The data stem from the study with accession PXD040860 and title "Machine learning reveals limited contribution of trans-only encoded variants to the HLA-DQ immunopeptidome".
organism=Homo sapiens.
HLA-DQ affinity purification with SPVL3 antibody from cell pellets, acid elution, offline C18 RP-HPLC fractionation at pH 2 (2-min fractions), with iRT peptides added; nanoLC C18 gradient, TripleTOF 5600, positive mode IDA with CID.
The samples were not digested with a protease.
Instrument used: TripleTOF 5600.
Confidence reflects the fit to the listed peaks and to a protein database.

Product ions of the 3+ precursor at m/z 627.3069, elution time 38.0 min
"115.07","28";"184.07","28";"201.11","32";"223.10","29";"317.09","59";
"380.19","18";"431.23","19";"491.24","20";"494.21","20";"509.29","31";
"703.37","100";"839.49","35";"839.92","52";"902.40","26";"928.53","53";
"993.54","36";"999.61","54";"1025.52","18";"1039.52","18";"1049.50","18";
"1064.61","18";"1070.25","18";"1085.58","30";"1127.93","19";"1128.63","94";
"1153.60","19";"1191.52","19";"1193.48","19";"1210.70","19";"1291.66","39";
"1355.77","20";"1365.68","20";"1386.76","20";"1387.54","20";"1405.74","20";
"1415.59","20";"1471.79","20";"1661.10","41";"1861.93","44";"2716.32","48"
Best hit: SNGCINYEAFVRHILSG (90%)
Modifications: none | Calculated mass: 1878.9047 Da | Backbone bonds with an ion: 6 of 16 | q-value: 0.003 | Observed mass: 1878.899 Da
Explained peaks:
703.37 → y12²⁺
1128.63 → y10
999.61 → y9
928.53 → y8
839.92 → y15²⁺
1291.66 → y11
184.07 → b2-H2O
1405.74 → y12
494.21 → int. CINY